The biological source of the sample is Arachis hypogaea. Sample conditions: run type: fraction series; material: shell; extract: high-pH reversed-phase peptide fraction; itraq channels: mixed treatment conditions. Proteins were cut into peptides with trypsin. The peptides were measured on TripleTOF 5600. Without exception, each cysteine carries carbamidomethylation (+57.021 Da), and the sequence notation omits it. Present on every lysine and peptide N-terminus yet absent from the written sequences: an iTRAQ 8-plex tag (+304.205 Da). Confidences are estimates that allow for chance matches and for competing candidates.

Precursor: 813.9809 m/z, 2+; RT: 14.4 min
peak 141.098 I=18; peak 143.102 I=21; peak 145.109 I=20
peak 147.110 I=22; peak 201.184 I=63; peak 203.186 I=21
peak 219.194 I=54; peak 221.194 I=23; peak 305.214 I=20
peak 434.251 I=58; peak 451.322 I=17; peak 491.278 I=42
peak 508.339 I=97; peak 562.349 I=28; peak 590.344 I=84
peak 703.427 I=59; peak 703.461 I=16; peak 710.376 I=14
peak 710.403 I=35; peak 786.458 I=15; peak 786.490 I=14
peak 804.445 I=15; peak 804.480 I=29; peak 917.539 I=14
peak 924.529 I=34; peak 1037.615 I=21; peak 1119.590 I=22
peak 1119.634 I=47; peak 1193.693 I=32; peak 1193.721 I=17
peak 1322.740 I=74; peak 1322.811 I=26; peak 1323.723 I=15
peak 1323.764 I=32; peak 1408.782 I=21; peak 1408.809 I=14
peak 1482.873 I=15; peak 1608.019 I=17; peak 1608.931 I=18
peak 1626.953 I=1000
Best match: EGVITISDGK
Chance of being right: 0.99
Mods: only the fixed ones
Molecular formula: C57[13C]14H123N17[15N]2O23
Error: +1.4 ppm
Share of listed intensity explained: 74%
Cleavages seen: 8 of 9
Fragment annotation: {"y1 +K": 451.32, "y2 +G": 508.34, "y4 +SD": 710.40, "y6 +TI": 924.53, "y7 +I": 1037.62, "y9 +GV": 1193.69, "b1 +E": 434.25, "b2 +G": 491.28, "b3 +V": 590.34, "b4 +I": 703.43, "b5 +T": 804.48, "b8 +ISD": 1119.63, "b5-H2O": 786.46, "a3": 562.35, "p": 1626.95, "intact tag": 305.21}